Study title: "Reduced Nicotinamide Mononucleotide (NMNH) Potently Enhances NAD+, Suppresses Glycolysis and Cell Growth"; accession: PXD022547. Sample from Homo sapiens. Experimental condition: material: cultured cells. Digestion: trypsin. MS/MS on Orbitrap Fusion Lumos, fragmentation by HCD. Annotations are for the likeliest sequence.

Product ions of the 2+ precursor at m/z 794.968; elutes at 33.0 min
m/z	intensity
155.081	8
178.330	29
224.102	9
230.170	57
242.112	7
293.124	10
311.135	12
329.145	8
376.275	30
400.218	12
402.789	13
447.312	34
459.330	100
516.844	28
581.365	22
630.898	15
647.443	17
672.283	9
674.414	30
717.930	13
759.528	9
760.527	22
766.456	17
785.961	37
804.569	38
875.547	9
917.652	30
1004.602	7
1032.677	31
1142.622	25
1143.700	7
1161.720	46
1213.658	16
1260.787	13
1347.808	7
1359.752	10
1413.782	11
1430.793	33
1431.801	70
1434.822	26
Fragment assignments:
m/z 376.275: y1
m/z 447.312: y2
m/z 804.569: y3
m/z 917.652: y4
m/z 1032.677: y5
m/z 516.844: y5(2+)
m/z 1161.720: y6
m/z 581.365: y6(2+)
m/z 1260.787: y7
m/z 630.898: y7(2+)
m/z 674.414: y8(2+)
m/z 717.930: y9(2+)
m/z 766.456: y10(2+)
m/z 155.081: b2
m/z 242.112: b3
m/z 329.145: b4
m/z 672.283: b7
m/z 1142.622: b9
m/z 1213.658: b10
m/z 1143.700: y6-H2O
m/z 224.102: b3-H2O
m/z 311.135: b4-H2O
m/z 785.961: p-H2O(2+)
m/z 230.170: cleaved tag
Peptide candidates:
  GPSSVEDIK[+229.1629]AK[+229.1629], very strong, 99%
PTMs: a TMT 6/10/11-plex tag on K9 and a TMT 6/10/11-plex tag on K11
Molecular formula: C64[13C]8H123N15[15N]2O22
From protein: Nucleophosmin (NPM1, P06748)
Taxon: Homo sapiens